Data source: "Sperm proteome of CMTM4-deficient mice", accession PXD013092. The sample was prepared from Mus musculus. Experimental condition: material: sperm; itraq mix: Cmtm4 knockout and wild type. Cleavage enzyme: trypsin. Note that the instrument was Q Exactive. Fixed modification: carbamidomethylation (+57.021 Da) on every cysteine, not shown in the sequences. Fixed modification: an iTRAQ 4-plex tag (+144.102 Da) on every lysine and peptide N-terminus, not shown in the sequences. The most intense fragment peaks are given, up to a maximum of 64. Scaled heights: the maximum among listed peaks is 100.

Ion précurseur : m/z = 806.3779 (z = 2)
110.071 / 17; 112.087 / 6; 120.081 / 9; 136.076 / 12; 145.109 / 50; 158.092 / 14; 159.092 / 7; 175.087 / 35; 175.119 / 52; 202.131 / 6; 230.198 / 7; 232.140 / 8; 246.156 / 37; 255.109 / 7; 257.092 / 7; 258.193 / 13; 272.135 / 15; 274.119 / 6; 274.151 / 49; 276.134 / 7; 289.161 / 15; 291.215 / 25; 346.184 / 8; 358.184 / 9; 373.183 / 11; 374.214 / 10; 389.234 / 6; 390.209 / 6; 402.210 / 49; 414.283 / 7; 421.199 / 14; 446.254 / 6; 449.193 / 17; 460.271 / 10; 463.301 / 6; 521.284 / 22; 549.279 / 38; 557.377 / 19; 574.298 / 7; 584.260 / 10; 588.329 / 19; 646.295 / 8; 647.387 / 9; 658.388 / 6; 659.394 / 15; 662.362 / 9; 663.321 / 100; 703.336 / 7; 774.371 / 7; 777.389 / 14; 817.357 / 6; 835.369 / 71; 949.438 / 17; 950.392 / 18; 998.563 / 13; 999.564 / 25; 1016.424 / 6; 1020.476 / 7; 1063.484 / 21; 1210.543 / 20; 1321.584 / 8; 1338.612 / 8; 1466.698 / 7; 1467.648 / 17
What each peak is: 175.119 is y1 +R; 289.161 is y2 +N; 390.209 is y3 +T; 663.321 is y5 +AW(ox); 835.369 is y7 +GD; 950.392 is y8 +D; 1063.484 is y9 +L; 1210.543 is y10 +F; 1338.612 is y11 +Q; 274.151 is b1 +E; 402.210 is b2 +Q; 549.279 is b3 +F; 662.362 is b4 +L; 777.389 is b5 +D; 949.438 is b7 +GD; 1020.476 is b8 +A; 158.092 is y1-NH3; 272.135 is y2-NH3; 373.183 is y3-NH3; 646.295 is y5-NH3; 817.357 is y7-H2O; 1321.584 is y11-NH3; 246.156 is a1; 374.214 is a2; 521.284 is a3; 274.119 is internal-AW(ox); 276.134 is internal-QF; 112.087 is imm R-NH3; 120.081 is imm F; 159.092 is imm W; 145.109 is whole tag
Best candidate: EQFLDGDAW(ox)TNR - 0.90
Modifications: oxidation on W9; Formula: C67[13C]3H102N19[15N]O24; Monoisotopic mass: 1610.7447 Da; Precursor error: -2.1 ppm; Share of listed intensity explained: 65%; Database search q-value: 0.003; Protein: Calreticulin (Calr, P14211); Position in protein: 25-36; Species: Mus musculus; Order not shown by the fragments: G6-D7